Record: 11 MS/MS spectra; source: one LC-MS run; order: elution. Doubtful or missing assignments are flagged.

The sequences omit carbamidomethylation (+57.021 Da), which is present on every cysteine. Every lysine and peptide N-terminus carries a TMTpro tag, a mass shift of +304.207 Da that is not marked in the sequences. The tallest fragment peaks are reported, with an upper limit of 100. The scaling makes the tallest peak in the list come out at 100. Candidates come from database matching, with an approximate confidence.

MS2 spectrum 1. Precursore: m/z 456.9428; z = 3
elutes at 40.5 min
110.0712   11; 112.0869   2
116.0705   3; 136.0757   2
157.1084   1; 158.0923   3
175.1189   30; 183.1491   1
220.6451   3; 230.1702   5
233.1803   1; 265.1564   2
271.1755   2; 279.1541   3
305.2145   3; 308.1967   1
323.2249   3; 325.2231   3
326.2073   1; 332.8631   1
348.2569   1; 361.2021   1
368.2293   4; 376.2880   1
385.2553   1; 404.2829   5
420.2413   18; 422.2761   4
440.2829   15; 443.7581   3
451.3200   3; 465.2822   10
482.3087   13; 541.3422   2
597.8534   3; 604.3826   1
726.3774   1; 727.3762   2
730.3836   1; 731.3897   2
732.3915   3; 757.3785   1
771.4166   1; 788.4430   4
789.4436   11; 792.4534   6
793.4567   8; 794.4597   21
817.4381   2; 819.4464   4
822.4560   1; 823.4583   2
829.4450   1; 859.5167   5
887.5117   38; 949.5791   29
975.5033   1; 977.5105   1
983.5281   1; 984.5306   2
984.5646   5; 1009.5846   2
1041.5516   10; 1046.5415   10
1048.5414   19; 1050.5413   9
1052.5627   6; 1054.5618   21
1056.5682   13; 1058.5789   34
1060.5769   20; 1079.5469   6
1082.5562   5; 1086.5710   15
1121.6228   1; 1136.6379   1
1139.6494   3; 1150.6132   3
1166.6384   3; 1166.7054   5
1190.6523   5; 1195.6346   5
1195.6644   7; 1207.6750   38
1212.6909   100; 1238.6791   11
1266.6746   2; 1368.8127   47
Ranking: unknown

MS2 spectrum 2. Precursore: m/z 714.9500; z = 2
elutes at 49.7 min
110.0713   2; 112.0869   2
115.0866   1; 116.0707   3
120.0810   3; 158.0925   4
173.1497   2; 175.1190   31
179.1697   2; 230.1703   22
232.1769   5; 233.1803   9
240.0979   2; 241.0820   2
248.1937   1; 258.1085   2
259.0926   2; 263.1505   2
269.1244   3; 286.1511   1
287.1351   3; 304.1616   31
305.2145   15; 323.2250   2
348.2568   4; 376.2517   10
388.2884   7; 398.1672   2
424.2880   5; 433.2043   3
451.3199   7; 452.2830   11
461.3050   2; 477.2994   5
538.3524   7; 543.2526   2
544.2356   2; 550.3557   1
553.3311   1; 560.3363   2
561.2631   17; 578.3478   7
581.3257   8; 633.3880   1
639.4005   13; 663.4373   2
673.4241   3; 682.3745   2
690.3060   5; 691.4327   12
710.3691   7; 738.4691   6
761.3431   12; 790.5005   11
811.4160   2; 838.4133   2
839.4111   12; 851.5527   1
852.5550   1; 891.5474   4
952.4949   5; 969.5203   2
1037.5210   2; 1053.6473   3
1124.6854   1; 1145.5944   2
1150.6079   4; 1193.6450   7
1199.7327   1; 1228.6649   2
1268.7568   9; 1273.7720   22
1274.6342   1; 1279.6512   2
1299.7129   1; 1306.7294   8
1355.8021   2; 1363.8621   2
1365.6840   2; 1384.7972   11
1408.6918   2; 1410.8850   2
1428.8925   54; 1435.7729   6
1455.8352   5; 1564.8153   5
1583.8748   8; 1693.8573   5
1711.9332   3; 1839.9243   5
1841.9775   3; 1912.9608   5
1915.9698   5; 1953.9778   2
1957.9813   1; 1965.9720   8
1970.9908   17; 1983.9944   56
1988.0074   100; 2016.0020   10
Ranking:
- ATTLVTSK, probability 90%
Modified residues: only the fixed ones
Backbone bonds with an ion: 7 of 7
Order not shown by the fragments: none
Matched peaks: y1+ +K at 451.32 | y2+ +S at 538.35 | y3+ +T at 639.40 | y4+ +V at 738.47 | y5+ +L at 851.55 | y7+ +TT at 1053.65 | b1+ +A at 376.25 | b2+ +T at 477.30 | b3+ +T at 578.35 | b4+ +L at 691.43 | b5+ +V at 790.50 | b6+ +T at 891.55 | b3-H2O+ at 560.34 | b4-H2O+ at 673.42 | a1+ at 348.26 | a3+ at 550.36 | a4+ at 663.44 | parent+ at 1428.89 | whole tag at 305.21 | y5+ M+1 at 852.56
Another precursor seems to contribute: FEEEIKAEQEER (3+), giving y1+ at 175.12 | y2+ at 304.16 | y3+ at 433.20 | y4+ at 561.26 | b2+ at 581.33 | y5+ at 690.31 | b3+ at 710.37 | y6+ at 761.34 | b4+ at 839.41 | b5+ at 952.49 | y7+ at 1193.65 | y8+ at 1306.73 | b6+ at 1384.80 | y9+ at 1435.77 | b7+ at 1455.84 | y10+ at 1564.82 | y11+ at 1693.86 | b10+ at 1841.98

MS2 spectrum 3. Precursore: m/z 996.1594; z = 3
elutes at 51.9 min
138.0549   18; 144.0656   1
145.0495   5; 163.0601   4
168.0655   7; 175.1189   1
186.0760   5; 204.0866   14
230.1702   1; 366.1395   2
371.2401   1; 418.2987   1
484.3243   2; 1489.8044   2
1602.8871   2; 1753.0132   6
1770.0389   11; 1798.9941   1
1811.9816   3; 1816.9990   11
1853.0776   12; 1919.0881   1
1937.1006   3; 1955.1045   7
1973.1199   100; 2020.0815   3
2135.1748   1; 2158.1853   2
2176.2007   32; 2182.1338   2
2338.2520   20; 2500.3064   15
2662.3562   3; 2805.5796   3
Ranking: unidentified

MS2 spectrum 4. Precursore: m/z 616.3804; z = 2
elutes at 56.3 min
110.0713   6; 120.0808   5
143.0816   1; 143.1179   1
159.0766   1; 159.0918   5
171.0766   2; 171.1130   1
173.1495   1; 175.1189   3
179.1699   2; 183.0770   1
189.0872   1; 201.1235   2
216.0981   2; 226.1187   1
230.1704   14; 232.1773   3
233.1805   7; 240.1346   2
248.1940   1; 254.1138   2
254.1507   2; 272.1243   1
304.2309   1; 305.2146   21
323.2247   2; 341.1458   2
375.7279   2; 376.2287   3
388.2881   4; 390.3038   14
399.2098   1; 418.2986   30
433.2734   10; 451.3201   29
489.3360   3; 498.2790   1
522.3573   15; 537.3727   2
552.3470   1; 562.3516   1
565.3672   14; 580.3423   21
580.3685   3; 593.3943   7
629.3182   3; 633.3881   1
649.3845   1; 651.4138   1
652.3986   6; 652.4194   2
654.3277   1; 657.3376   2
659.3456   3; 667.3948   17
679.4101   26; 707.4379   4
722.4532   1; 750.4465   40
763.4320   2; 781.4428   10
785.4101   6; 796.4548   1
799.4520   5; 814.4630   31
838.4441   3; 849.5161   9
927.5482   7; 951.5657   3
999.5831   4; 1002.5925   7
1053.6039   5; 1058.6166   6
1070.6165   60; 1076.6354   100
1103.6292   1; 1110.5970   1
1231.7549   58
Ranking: no confident match

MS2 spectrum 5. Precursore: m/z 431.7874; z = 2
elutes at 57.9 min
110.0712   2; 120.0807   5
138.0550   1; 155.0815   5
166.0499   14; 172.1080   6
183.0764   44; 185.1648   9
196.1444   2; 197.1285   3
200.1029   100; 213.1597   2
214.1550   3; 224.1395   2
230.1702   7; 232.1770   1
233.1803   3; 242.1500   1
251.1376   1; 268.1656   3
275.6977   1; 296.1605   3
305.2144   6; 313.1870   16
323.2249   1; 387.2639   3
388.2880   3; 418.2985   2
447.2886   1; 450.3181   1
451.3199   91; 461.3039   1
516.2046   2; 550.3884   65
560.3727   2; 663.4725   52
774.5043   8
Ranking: unassigned

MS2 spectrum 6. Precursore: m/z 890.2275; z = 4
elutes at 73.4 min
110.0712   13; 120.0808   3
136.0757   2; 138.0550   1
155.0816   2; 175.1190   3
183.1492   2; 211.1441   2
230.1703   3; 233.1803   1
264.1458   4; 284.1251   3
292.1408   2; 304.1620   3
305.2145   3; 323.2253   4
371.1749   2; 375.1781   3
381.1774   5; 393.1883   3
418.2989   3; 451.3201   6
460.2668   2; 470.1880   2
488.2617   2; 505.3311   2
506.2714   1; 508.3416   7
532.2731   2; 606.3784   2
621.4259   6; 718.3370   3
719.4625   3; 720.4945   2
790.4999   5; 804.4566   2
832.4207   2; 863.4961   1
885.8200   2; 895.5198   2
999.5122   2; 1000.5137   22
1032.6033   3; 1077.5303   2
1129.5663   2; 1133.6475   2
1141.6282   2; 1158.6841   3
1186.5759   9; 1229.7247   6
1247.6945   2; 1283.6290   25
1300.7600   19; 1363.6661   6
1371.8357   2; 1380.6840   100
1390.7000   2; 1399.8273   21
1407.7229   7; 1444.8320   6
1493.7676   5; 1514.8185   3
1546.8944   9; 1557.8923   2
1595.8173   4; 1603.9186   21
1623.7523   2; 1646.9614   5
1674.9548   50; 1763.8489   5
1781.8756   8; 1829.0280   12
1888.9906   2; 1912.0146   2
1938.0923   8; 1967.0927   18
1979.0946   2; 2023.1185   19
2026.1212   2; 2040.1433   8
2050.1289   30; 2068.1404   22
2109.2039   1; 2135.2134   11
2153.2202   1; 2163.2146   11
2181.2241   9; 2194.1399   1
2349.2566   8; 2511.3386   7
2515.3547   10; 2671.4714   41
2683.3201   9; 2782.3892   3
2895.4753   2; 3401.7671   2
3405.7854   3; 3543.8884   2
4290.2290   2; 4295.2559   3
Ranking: not identified

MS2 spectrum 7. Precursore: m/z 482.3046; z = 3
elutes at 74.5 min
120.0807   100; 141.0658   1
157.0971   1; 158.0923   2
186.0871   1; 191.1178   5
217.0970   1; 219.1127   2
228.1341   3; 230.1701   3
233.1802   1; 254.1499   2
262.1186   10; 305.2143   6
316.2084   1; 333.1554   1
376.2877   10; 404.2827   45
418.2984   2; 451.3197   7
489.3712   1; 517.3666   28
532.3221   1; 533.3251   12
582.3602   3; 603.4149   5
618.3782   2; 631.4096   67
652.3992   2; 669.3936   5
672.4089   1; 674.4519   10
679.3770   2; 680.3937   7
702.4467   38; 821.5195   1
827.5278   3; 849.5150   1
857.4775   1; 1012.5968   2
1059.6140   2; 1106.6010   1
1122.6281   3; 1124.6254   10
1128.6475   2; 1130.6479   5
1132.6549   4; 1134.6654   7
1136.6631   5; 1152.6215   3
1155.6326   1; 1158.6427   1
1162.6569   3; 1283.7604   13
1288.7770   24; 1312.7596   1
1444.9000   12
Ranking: no reliable match

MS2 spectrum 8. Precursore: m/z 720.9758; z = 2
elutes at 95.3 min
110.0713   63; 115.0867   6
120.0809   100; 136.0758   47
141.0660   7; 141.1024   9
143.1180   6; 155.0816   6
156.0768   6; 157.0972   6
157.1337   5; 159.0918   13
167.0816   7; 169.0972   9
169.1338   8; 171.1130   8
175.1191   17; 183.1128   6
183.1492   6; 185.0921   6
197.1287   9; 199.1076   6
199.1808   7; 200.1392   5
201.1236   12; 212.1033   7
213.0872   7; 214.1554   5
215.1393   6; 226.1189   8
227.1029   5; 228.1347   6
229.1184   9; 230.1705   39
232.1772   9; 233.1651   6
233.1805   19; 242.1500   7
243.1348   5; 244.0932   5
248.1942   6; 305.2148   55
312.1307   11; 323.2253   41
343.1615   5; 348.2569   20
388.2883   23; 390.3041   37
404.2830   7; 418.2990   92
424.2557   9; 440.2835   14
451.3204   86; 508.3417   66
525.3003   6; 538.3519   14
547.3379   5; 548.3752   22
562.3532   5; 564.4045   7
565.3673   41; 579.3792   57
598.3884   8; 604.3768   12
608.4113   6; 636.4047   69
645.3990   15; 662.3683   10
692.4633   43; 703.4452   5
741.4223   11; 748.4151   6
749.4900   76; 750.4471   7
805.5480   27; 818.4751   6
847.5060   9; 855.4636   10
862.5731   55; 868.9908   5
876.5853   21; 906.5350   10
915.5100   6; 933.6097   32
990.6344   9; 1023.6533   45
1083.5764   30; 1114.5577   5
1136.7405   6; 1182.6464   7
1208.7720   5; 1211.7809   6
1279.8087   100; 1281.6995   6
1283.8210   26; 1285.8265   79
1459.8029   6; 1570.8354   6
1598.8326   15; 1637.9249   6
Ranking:
- IFALLAGK, probability 90%
Modified residues: only the fixed ones
Backbone bonds with an ion: 7 of 7
Order not shown by the fragments: none
Matched peaks: y1+ +K at 451.32 | y2+ +G at 508.34 | y3+ +A at 579.38 | y4+ +L at 692.46 | y5+ +L at 805.55 | y6+ +A at 876.59 | y7+ +F at 1023.65 | b1+ +I at 418.30 | b2+ +F at 565.37 | b3+ +A at 636.40 | b4+ +L at 749.49 | b5+ +L at 862.57 | b6+ +A at 933.61 | b7+ +G at 990.63 | y3-NH3+ at 562.35 | a1+ at 390.30 | a3+ at 608.41 | internal-LAG at 242.15 | Imm-F at 120.08 | whole tag at 305.21

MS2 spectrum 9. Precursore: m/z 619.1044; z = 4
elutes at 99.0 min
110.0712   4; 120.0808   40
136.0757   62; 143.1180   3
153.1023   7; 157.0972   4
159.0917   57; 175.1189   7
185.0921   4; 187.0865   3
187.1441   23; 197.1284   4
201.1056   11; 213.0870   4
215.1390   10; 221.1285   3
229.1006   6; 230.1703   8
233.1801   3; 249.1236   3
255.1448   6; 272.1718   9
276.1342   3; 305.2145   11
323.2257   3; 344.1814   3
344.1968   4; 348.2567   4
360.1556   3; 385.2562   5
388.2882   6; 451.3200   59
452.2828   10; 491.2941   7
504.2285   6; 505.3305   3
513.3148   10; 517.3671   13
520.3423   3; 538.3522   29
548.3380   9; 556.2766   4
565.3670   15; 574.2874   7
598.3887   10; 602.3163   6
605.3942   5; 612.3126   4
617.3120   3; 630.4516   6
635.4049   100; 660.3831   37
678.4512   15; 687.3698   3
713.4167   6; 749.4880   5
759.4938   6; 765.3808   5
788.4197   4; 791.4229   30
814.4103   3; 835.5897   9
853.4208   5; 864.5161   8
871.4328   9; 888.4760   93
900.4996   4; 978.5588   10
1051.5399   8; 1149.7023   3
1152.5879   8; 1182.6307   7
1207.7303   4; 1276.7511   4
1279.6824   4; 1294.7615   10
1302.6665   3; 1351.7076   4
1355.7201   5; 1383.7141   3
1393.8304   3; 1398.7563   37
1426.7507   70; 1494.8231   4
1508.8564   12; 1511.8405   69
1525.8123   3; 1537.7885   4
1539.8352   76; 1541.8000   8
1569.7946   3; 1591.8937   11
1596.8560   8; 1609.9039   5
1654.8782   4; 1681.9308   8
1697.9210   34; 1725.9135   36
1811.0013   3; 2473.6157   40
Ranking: unassigned

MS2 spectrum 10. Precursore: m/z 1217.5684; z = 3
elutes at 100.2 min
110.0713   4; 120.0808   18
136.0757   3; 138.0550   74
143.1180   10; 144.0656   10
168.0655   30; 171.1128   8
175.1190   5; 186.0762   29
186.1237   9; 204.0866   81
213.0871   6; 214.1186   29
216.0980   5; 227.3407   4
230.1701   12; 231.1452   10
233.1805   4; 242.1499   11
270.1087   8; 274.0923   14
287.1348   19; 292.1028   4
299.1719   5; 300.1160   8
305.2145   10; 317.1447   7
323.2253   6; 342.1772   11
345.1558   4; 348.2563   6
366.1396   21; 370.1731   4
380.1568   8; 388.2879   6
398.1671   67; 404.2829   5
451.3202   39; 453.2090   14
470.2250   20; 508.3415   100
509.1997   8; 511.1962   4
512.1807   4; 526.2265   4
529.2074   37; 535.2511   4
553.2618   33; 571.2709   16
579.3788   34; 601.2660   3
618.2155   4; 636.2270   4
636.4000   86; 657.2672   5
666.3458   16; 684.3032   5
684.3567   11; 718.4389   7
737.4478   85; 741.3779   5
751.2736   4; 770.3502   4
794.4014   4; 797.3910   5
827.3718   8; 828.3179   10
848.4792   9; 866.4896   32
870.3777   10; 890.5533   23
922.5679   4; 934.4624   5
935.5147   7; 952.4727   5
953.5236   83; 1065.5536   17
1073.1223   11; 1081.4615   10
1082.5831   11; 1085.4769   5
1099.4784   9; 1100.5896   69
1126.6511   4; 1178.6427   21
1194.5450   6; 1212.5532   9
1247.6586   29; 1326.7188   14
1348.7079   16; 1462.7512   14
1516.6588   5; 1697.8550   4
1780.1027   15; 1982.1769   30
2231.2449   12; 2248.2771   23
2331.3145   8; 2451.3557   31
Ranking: none found

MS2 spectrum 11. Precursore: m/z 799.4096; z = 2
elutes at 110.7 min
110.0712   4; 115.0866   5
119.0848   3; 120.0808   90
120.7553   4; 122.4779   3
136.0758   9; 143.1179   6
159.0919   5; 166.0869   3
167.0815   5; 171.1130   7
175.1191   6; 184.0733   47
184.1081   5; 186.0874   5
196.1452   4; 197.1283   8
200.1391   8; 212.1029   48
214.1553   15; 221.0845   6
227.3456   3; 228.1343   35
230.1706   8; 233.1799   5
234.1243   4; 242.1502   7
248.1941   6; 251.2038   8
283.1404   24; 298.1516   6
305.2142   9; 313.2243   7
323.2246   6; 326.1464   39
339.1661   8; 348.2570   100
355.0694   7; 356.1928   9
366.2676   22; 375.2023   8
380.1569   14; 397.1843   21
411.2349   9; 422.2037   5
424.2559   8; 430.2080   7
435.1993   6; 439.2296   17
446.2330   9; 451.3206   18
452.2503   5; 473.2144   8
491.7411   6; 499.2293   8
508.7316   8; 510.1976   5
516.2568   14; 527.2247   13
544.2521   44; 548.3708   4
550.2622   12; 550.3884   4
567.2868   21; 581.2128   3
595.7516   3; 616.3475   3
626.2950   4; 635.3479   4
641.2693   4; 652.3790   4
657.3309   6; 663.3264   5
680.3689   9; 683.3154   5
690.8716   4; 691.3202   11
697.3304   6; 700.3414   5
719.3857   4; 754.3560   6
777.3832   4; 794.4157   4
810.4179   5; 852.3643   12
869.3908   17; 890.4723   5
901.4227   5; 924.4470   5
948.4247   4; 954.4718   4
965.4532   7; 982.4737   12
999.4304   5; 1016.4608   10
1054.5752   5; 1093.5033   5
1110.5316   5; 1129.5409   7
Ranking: not identified

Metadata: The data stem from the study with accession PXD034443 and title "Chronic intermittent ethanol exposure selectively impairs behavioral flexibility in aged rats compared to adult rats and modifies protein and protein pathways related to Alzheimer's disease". Origin (species): Rattus norvegicus. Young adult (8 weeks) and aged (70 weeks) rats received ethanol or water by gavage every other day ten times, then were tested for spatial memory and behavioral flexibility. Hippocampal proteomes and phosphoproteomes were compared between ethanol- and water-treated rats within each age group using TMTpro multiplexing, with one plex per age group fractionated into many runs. The sample: material: hippocampus; time: young adult (8 weeks old at start); tmt mix: ethanol gavage and water gavage rats; fraction: 13. The digest was prepared with trypsin. Measurements were performed with Q Exactive HF as the instrument.